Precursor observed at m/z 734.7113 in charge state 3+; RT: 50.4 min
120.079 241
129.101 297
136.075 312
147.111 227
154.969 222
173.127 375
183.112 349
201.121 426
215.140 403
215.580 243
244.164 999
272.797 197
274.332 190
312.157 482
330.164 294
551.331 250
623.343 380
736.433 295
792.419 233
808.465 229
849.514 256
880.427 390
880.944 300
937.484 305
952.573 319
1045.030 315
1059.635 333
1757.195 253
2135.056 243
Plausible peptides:
- ISELTYEM(ox)C(cam)PLLIEHIPK | 0.99
PTMs: oxidation on M8 and carbamidomethylation on C9; Error: +0.4 ppm; Cleavages seen: 10 of 17; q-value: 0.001; Precursor neutral mass: 2201.112 Da
Labelled peaks:
120.079 241 ?
129.101 297 y1-H2O
136.075 312 immonium Y
147.111 227 y1
154.969 222 ?
173.127 375 a2
183.112 349 b2-H2O
201.121 426 b2
215.140 403 ?
215.580 243 ?
244.164 999 y2
272.797 197 ?
274.332 190 ?
312.157 482 b3-H2O
330.164 294 b3
551.331 250 ?
623.343 380 y5
736.433 295 y6
792.419 233 ?
808.465 229 ?
849.514 256 y7
880.427 390 y14++
880.944 300 ?
937.484 305 ?
952.573 319 ?
1045.030 315 y17++
1059.635 333 y9
1757.195 253 ?
2135.056 243 ?

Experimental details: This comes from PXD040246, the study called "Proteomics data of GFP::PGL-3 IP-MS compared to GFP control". The sample under study is from Caenorhabditis elegans. Recorded for this sample: material: embryos; treatment: heat stress (26 °C); extract: GFP-Trap immunoprecipitation. Peptides were produced with trypsin as the protease. Instrument = Orbitrap Exploris 480; fragmentation = HCD.